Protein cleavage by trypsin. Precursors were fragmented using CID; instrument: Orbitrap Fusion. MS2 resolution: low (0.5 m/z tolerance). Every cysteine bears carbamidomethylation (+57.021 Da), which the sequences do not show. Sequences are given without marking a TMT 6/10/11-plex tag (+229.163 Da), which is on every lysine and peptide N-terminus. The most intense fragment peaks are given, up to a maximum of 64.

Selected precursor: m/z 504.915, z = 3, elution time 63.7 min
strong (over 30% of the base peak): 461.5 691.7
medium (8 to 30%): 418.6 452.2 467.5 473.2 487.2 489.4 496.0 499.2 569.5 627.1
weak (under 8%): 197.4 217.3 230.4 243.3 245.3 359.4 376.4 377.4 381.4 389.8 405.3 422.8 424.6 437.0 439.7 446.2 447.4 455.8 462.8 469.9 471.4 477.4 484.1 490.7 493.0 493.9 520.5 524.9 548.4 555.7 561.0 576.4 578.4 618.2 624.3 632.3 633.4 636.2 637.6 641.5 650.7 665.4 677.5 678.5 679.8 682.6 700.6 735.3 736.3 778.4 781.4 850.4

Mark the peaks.
b9³⁺ (461.5), b9²⁺ (691.7), b8²⁺ (627.1), b8³⁺ (418.6), precursor-H2O³⁺ (499.2), y8²⁺ (496.0), b7²⁺ (569.5), y8-H2O²⁺ (487.2), b3 (636.2), b4 (735.3), b5²⁺ (437.0), y6 (778.4), y5 (641.5), b1 (359.4), b4+i (736.3)

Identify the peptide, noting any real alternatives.
EYNVHQHDEL
Probability: 0.99
Could also be: none close